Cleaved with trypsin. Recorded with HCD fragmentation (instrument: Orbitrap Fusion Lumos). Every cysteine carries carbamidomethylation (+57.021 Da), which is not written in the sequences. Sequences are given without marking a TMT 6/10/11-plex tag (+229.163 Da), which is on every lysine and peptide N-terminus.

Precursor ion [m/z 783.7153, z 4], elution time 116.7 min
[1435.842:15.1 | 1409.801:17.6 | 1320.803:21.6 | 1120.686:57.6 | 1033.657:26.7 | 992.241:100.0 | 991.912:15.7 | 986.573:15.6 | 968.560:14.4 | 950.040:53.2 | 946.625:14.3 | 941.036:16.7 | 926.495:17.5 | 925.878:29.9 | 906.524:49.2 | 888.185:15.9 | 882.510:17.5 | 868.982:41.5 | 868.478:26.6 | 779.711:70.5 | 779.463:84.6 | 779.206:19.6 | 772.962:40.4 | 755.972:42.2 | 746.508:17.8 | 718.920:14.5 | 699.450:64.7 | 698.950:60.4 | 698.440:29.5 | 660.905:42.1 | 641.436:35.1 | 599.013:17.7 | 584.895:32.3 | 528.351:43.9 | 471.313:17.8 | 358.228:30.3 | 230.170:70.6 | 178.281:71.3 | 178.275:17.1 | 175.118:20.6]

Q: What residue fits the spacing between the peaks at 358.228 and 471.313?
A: The match is leucine or isoleucine (L/I): gap 113.085, residue mass 113.084.

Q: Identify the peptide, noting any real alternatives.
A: QLNLKLLDNWDSLSSTVTKLR, probability 99%

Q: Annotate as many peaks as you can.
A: 175.118 -> y1+; 230.170 -> cleaved tag; 358.228 -> b1+; 471.313 -> b2+; 528.351 -> b5++; 584.895 -> b6++; 641.436 -> b7++; 660.905 -> y10++; 698.440 -> b4+; 698.950 -> b8++; 699.450 -> b8++ iso1; 746.508 -> y4+; 755.972 -> b9++; 779.206 -> p-H2O++++; 779.463 -> p-NH3++++; 779.711 -> p-NH3++++ iso1; 868.478 -> y13++; 868.982 -> y13++ iso1; 906.524 -> b11++; 941.036 -> b12-H2O++; 946.625 -> y6+; 950.040 -> b12++; 986.573 -> b20+++; 1033.657 -> y7+; 1120.686 -> y8+; 1320.803 -> y10+; 1435.842 -> y11+

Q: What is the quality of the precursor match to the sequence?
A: That is an error of -0.1 ppm, since the calculated m/z is 783.7153.

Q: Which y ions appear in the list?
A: y1, y4, y6, y7, y8, y10, y11 and y13.

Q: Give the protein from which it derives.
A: Apolipoprotein A-I (APOA1, P02648, Canis lupus), residues 64 to 84.